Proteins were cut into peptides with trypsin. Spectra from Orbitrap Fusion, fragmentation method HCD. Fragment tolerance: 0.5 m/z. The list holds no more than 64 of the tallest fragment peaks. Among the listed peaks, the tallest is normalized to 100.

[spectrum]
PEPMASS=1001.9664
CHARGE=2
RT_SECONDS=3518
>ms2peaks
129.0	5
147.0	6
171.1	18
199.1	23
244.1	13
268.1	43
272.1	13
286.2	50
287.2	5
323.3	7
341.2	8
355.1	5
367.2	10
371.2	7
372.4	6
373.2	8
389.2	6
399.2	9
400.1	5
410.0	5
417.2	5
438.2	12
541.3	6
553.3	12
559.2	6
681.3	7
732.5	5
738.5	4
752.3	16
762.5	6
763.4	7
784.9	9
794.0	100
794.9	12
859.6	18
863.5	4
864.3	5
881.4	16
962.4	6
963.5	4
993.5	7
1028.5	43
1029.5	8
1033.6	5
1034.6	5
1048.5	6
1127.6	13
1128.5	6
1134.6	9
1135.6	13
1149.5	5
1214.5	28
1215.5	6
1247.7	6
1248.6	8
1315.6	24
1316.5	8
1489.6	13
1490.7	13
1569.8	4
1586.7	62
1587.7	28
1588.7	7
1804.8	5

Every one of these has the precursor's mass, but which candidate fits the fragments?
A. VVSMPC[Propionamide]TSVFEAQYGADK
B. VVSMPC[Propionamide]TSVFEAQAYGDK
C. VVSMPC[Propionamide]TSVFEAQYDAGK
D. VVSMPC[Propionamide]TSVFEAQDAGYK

D. Matching b and y ions: 17 for A, 17 for B, 17 for C and 19 for D.

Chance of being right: 0.90
Peak identities: y1-H2O 129.0, y1 147.0, a2 171.1, b2 199.1, b3-H2O 268.1, b3 286.2, y3 367.2, a4 389.2, b4-H2O 399.2, b4 417.2, y4 438.2, y5 553.3, y6 681.3, y7 752.3, y14-H2O 2+ 784.9, y14 2+ 794.0, y15 2+ 859.6, y8-H2O 863.5, y8-NH3 864.3, y8 881.4, y9 1028.5, y9 M+1 1029.5, y10 1127.6, y10 M+1 1128.5, y11 1214.5, y11 M+1 1215.5, y12 1315.6, y12 M+1 1316.5, y13 1489.6, y13 M+1 1490.7, y14-NH3 1569.8, y14 1586.7, y14 M+1 1587.7, y16 1804.8